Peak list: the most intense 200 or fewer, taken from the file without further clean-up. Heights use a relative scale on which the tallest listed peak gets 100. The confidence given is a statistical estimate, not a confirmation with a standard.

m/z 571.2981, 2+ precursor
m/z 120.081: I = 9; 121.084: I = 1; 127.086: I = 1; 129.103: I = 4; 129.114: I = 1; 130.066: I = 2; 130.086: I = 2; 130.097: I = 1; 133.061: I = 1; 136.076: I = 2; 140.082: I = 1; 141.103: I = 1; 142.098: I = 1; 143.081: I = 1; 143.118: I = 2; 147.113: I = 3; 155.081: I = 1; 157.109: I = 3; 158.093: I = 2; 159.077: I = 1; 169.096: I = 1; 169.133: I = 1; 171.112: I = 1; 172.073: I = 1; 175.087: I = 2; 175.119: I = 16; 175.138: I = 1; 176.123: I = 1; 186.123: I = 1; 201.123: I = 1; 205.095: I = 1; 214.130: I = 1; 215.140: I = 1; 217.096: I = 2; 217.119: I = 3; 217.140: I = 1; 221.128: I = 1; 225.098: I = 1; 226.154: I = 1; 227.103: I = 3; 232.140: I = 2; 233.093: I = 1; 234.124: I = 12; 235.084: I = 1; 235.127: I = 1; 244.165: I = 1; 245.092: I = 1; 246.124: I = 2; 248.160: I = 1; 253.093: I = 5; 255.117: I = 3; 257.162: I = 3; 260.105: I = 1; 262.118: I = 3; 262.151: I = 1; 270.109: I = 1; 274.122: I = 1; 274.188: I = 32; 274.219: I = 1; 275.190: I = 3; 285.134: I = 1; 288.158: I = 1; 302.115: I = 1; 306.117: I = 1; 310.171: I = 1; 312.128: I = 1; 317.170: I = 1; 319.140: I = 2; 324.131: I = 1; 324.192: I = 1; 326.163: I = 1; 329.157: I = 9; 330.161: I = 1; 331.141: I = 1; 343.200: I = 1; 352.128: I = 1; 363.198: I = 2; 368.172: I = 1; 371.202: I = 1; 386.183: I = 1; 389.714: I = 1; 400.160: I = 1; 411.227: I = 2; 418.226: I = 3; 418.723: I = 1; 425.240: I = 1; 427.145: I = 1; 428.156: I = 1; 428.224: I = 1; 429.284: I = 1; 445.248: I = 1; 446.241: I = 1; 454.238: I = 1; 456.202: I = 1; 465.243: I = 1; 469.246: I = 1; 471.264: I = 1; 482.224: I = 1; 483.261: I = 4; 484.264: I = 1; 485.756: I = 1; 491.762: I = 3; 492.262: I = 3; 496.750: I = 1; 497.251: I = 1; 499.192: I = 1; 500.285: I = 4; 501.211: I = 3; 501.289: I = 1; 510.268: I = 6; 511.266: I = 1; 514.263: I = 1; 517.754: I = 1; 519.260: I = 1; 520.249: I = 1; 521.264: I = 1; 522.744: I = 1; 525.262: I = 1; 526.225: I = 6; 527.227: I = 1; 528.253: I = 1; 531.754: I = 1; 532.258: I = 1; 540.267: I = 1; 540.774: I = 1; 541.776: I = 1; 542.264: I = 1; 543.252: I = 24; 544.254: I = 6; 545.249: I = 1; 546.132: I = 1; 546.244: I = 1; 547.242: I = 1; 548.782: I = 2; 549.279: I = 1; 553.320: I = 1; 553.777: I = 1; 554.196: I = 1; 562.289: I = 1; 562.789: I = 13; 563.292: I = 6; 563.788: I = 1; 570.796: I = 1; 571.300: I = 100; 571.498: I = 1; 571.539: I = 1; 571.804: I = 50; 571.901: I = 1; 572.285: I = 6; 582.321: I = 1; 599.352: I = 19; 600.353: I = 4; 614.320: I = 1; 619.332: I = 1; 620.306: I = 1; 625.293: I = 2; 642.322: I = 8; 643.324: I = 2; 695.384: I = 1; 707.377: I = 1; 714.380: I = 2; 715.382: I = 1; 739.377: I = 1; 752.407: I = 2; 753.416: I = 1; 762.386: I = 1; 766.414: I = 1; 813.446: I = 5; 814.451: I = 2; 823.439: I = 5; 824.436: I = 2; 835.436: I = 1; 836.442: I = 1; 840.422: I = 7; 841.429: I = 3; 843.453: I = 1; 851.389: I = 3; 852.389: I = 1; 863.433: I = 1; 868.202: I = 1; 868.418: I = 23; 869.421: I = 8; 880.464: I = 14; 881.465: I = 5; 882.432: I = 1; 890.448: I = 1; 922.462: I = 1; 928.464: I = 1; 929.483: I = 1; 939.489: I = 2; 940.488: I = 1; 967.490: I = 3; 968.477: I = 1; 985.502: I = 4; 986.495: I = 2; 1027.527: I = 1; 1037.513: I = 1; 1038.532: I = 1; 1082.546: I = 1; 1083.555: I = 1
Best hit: RGDVDVPEVR
Conf.: probable, 90%
Lower-ranked matches: none
Mods: none
Calculated monoisotopic mass: 1140.5887 Da
Error: -6.2 ppm
Matched intensity: 66%
Precursor neutral mass: 1140.582 Da
Order not shown by the fragments: none
Matched peaks:
129.11 → a1
157.11 → y1-18
158.09 → y1-17
175.12 → y1
176.12 → y1 isotope
214.13 → b2
227.10 → internal PE
257.16 → y2-17
274.19 → y2
275.19 → y2 isotope
312.13 → b3-17
329.16 → b3
330.16 → b3 isotope
411.23 → internal VDVP
425.24 → internal VPEV
428.22 → b4
483.26 → y4-17
484.26 → y4-17 isotope
500.29 → y4
501.29 → y4 isotope
526.23 → b5-17
527.23 → b5-17 isotope
543.25 → b5
544.25 → b5 isotope
562.79 → p-17^2
563.29 → p-17^2 isotope
563.79 → p-17^2 2nd isotope
571.30 → p^2
571.80 → p^2 isotope
582.32 → y5-17
599.35 → y5
600.35 → y5 isotope
625.29 → b6-17
642.32 → b6
643.32 → b6 isotope
714.38 → y6
715.38 → y6 isotope
739.38 → b7
813.45 → y7
814.45 → y7 isotope
840.42 → a8
841.43 → a8 isotope
851.39 → b8-17
852.39 → b8-17 isotope
868.42 → b8
869.42 → b8 isotope
939.49 → a9
940.49 → a9 isotope
967.49 → b9
968.48 → y9-17
985.50 → y9

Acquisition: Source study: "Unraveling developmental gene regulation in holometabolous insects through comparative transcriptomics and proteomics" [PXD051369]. Species of origin: Bombyx mori. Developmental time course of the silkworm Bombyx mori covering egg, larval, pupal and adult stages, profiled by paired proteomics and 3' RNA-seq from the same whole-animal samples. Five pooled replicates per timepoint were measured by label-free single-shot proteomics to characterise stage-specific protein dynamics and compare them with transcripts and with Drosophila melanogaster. Sample details: material: whole animal; time: egg, freshly laid (white); stage: egg. Proteolysis: trypsin. Mass spectrometer Orbitrap Exploris 480, fragmentation HCD.